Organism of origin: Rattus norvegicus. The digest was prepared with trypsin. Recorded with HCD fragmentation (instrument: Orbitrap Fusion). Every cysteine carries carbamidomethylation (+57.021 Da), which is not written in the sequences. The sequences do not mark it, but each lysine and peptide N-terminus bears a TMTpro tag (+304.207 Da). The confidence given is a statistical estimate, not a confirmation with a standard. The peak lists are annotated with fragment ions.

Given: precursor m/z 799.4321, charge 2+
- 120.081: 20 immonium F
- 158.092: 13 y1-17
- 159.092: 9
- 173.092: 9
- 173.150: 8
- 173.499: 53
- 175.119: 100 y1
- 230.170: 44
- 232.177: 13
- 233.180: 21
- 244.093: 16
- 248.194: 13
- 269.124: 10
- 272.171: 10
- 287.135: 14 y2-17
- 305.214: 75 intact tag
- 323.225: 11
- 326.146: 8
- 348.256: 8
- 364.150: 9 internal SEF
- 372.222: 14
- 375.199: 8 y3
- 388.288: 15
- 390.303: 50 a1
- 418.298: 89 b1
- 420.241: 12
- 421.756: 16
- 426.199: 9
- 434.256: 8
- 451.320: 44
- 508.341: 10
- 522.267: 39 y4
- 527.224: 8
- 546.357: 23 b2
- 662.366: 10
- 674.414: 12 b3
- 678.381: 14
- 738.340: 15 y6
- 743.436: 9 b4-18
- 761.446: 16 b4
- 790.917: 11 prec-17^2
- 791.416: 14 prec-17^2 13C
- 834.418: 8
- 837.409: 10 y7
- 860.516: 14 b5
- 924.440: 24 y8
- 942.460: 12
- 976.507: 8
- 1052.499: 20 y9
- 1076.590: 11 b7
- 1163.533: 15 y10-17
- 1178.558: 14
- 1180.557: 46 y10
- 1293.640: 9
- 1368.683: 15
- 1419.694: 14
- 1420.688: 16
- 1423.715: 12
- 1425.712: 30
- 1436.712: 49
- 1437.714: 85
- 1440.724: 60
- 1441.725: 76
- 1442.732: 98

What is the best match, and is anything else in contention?
IQQSVSEFAER [0.99]

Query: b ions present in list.
b1, b2, b3, b4, b5 and b7.

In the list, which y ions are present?
y1, y3, y4, y6, y7, y8, y9 and y10.

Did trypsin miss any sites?
No missed sites.

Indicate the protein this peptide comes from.
Spectrin repeat containing nuclear envelope protein 1 (Syne1, A0ABK0LEP2), residues 1552 to 1562.